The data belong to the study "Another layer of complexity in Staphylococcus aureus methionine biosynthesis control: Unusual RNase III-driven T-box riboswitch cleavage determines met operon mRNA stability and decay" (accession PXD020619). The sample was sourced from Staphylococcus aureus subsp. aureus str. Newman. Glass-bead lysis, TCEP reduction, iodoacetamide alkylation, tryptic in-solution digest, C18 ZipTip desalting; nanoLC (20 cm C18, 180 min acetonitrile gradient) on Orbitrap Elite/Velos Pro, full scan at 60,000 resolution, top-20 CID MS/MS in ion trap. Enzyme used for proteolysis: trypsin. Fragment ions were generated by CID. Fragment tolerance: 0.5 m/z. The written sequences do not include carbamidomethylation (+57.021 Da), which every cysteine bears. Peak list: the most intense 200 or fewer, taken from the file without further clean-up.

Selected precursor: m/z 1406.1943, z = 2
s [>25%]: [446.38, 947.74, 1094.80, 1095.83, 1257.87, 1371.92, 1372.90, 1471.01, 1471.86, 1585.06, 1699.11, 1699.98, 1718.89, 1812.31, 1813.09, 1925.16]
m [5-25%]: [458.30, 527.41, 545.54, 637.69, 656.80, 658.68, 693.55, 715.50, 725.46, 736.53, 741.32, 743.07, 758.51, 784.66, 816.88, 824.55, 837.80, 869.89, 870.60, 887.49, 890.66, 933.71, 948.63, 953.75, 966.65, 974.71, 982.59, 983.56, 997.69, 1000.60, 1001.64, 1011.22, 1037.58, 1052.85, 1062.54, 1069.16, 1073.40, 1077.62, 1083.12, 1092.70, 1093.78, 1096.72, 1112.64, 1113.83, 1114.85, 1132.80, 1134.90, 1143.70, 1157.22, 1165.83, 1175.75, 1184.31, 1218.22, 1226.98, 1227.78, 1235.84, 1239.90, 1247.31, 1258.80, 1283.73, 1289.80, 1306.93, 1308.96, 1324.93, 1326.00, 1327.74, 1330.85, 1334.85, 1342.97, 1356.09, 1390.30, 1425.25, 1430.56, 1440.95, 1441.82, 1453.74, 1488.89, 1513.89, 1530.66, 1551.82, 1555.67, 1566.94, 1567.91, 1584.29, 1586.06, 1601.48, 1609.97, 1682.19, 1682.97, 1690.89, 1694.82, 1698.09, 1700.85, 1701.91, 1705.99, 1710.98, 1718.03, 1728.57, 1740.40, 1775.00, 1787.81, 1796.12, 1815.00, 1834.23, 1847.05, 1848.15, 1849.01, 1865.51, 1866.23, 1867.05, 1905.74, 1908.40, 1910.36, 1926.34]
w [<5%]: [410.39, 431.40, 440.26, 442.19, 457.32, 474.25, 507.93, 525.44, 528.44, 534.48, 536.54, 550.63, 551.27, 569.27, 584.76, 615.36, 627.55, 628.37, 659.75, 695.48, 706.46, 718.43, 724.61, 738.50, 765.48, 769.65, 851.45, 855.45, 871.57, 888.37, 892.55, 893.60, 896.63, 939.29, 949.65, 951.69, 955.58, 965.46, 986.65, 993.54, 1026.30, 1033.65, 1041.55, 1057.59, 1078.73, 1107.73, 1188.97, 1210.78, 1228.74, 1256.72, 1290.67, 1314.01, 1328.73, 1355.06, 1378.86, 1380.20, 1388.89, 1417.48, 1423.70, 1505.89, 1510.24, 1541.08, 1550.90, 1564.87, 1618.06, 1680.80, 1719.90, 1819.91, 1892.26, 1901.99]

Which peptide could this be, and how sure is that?
ATEEQAQELLNNVNYFGTMLVYAGK(+8) (99%)

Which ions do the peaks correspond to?
431.40 b4; 446.38 y4; 545.54 y5; 658.68 y6; 758.51 b7; 870.60 b8-NH3; 887.49 b8; 888.37 b8 isotope; 890.66 y8; 947.74 y9; 948.63 y9 isotope; 982.59 b9-H2O; 1000.60 b9; 1001.64 b9 isotope; 1094.80 y10; 1113.83 b10; 1210.78 b11-NH3; 1227.78 b11; 1228.74 b11 isotope; 1257.87 y11; 1258.80 y11 isotope; 1324.93 b12-NH3; 1326.00 b12-NH3 isotope; 1371.92 y12; 1372.90 y12 isotope; 1440.95 b13; 1441.82 b13 isotope; 1471.01 y13; 1471.86 y13 isotope; 1566.94 y14-H2O; 1585.06 y14; 1586.06 y14 isotope; 1699.11 y15; 1699.98 b15-H2O; 1700.85 b15-H2O isotope; 1718.03 b15; 1718.89 b15 isotope; 1812.31 y16; 1847.05 b16-H2O; 1848.15 b16-NH3; 1849.01 b16-NH3 isotope; 1925.16 y17; 1926.34 y17 isotope

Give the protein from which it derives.
Phosphate acetyltransferase (pta, P65862), residues 93 to 117.

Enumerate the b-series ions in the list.
b4, b7, b8, b9, b10, b11, b13 and b15.

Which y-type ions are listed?
y4, y5, y6, y8, y9, y10, y11, y12, y13, y14, y15, y16 and y17.

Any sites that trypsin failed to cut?
No missed cleavages.